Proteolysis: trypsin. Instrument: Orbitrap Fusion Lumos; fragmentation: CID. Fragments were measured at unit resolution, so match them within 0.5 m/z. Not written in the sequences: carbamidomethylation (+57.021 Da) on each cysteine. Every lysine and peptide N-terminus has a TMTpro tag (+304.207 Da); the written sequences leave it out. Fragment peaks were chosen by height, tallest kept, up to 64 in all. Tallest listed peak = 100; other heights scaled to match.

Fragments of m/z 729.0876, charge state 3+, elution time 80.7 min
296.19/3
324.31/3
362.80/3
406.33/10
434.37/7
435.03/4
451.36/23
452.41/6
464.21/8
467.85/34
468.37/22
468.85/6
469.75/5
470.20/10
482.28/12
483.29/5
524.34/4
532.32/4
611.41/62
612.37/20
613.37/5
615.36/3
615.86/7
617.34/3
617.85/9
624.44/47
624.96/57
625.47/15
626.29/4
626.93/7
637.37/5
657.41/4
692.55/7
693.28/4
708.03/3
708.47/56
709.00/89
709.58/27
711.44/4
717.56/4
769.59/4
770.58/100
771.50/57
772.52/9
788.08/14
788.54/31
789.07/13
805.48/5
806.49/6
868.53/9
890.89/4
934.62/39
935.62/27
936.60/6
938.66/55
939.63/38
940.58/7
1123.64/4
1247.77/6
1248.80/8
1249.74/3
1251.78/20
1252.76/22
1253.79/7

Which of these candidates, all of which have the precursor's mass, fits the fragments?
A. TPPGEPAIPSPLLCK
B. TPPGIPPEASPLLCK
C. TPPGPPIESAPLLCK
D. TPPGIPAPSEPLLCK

D (TPPGIPAPSEPLLCK). Matching the b and y ions to the spectrum gives 9 for A, 11 for B, 9 for C and 15 for D.

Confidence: very high
Annotation: 362.80 is y3^2, 406.33 is b1, 451.36 is y1, 452.41 is y1 isotope, 467.85 is y5^2, 470.20 is b7^2, 532.32 is y6^2, 611.41 is y2, 612.37 is y2 isotope, 624.44 is y8^2, 657.41 is b4, 708.47 is y10^2, 770.58 is b5, 771.50 is b5 isotope, 788.08 is b13^2, 934.62 is y5, 935.62 is y5 isotope, 938.66 is b7, 939.63 is b7 isotope, 1247.77 is y8, 1251.78 is b10